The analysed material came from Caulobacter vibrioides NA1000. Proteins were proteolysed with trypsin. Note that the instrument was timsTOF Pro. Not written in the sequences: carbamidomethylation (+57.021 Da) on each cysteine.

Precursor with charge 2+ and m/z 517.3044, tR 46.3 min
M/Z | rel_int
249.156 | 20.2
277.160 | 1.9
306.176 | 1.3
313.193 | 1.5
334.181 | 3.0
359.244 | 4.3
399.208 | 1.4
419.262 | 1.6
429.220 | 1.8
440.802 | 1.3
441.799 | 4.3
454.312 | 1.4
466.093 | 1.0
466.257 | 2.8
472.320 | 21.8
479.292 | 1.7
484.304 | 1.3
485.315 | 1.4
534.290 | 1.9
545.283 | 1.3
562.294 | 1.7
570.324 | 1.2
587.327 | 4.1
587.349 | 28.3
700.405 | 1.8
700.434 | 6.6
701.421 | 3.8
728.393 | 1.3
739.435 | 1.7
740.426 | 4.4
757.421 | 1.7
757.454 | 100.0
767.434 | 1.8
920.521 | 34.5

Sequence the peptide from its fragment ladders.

Precursor m/z 517.3044, charge 2+, neutral mass 1032.594 Da.

y ladder (C-terminus first), start = water + proton (19.018):
y? 359.244: +340.226 = a gap, not read here
y? 472.320: +113.076 = L/I
y? 587.349: +115.029 = D
y? 700.434: +113.085 = L/I
y? 757.454: +57.020 = G
y? 920.521: +163.067 = Y
From the last y ion to the intact peptide (MH+): 113.08 = L/I

b-ion ladder, read starting at the N-terminus, from a single proton (1.007):
b2 277.160: +276.153 = tentatively L/I + Y, order unknown
b3 334.181: +57.021 = G
b5 562.294: +228.113 = tentatively D + L/I, or E + V, or M + P, order unknown

So far the sequence reads LYGLDL{340.226}, with masses in place of the unread parts. L is written for L/I.

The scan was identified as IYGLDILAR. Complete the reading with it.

- LAR: calculated 340.222, observed 340.226
The whole peptide comes to 1032.597 Da, against 1032.594 measured.

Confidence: 99%
Fragment annotation: [(359.244, "y3"), (472.320, "y4"), (587.349, "y5"), (700.434, "y6"), (757.454, "y7"), (920.521, "y8"), (277.160, "b2"), (334.181, "b3"), (562.294, "b5"), (454.312, "y4-H2O"), (570.324, "y5-NH3"), (739.435, "y7-H2O"), (740.426, "y7-NH3"), (249.156, "a2"), (306.176, "a3"), (534.290, "a5")]